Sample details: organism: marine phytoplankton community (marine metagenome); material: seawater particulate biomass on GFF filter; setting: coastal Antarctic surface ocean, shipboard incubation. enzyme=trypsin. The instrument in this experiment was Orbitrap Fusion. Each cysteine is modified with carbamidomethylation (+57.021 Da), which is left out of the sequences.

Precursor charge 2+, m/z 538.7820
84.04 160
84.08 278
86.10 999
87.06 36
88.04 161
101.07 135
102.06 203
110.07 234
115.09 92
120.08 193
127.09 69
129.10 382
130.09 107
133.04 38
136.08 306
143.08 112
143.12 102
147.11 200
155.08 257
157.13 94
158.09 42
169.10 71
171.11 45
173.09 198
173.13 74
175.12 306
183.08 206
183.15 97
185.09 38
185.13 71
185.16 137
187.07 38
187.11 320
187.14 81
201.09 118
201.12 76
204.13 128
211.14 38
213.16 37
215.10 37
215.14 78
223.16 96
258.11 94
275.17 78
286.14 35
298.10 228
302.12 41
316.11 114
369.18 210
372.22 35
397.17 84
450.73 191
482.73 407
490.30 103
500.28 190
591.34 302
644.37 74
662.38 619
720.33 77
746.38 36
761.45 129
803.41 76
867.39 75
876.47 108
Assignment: EADVATTTLR
Estimated probability: 99%
Mods: none
Elemental formula: C44H77N13O18
Calculated mass: 1075.5510 Da
Error: -1.4 ppm
Matched intensity: 42%
Backbone bonds with an ion: 6 of 9
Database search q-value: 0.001
Neutral mass: 1075.549 Da
Peak identities: {"immonium E-H2O": 84.04, "immonium L/I": 86.10, "immonium D": 88.04, "a1": 102.06, "y1-NH3": 158.09, "a2": 173.09, "y1": 175.12, "b2-H2O": 183.08, "b2": 201.09, "internal ADV": 286.14, "b3-H2O": 298.10, "b3": 316.11, "y3-NH3": 372.22, "b4-H2O": 397.17, "y4": 490.30, "y5": 591.34, "y6-H2O": 644.37, "y6": 662.38, "y7": 761.45}